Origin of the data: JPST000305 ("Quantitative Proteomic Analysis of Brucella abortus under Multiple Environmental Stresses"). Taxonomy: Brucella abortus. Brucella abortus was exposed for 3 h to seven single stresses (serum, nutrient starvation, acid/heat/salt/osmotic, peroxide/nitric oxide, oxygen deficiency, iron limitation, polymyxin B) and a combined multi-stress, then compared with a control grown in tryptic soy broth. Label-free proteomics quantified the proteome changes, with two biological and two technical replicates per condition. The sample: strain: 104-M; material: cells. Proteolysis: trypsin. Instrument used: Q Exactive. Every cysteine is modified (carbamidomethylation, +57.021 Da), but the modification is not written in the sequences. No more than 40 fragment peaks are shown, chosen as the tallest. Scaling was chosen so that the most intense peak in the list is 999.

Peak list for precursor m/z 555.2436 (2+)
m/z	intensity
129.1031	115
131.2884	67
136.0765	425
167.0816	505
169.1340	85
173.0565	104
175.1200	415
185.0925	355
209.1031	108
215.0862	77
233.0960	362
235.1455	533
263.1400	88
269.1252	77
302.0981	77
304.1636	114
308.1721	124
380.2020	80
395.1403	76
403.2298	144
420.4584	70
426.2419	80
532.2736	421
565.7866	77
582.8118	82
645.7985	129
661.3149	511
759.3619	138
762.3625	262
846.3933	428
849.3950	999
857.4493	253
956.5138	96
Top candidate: EMSTEEVER, probability 99%
Elemental formula: C43H72N12O20S; Theoretical neutral mass: 1108.4707 Da; Matched intensity: 43%; Cleavages seen: 7 of 8; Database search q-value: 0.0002; From protein: Transcriptional regulator, Crp/Fnr family (BruAb2_0917, Q576Y1); Residues: 144-152; Precursor neutral mass: 1108.473 Da
Interpreted peaks:
175.12,y1
233.10,a2
304.16,y2
403.23,y3
532.27,y4
661.31,y5
762.36,y6
849.40,y7